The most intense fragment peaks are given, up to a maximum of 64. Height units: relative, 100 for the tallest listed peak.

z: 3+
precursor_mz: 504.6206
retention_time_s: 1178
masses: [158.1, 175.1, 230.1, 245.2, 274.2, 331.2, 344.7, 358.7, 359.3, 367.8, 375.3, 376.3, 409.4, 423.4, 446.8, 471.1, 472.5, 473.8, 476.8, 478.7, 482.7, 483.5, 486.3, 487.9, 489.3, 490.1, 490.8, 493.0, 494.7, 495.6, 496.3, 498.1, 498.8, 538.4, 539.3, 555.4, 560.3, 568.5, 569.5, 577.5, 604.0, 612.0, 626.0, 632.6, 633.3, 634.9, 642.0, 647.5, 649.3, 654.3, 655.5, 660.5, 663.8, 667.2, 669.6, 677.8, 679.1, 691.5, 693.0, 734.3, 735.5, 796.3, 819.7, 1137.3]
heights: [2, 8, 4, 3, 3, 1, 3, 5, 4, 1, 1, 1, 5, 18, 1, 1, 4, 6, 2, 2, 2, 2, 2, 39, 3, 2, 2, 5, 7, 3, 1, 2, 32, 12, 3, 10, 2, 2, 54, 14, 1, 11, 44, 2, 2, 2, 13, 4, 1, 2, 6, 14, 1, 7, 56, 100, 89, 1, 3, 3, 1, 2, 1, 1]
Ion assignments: {"y1": 175.1, "y4": 538.4, "y5": 667.2, "y6": 796.3, "y7^2+": 577.5, "b1": 359.3, "b2^2+": 358.7, "b3^2+": 423.4, "b4^2+": 487.9, "b5^2+": 569.5, "b6^2+": 626.0, "b7^2+": 669.6, "y1-17": 158.1, "y2-17": 245.2, "b7-18^2+": 660.5, "prec-18^3+": 498.8, "y4 13C": 539.3}
What it could be:
1. (+229.16)-EK(+229.16)EEYISR (confidence 0.99)
Formula: C61[13C]8H112N14[15N]2O21
Calculated monoisotopic mass: 1510.8397 Da
Precursor error: +0.2 ppm
Explained intensity: 49%
Backbone bonds with an ion: 7 of 7
Protein's organism: Homo sapiens
Precursor neutral mass: 1510.840 Da
Order taken from the database: none

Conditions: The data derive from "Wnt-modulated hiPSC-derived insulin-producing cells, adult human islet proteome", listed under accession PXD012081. Sample source (organism): Homo sapiens. The study tests whether modulating Wnt signalling (WNT3A, WNT4, WNT5A, WNT5B, WNT5A plus WNT5B, or the tankyrase inhibitor G007-LK) helps hiPSC-derived stage 7 insulin-producing cells mature toward adult human islets. Cells from three hiPSC lines at stages S6, S7 day 7, S7 day 14 and Wnt-modulated S7 cells, together with pooled adult human islets, were compared by TMT 11-plex global proteomics. Each LC-MS run is one basic-pH fraction of a multiplexed pool, so each run holds all conditions. Recorded for this sample: run type: fraction series; material: hiPSC-derived pancreatic endocrine cells and adult pancreatic islets (mixed in TMT pool); extract: basic pH reversed-phase peptide fraction. Digest: trypsin. Spectra were recorded on Orbitrap Fusion using CID fragmentation. The fragment scans are low resolution (about ±0.5 m/z).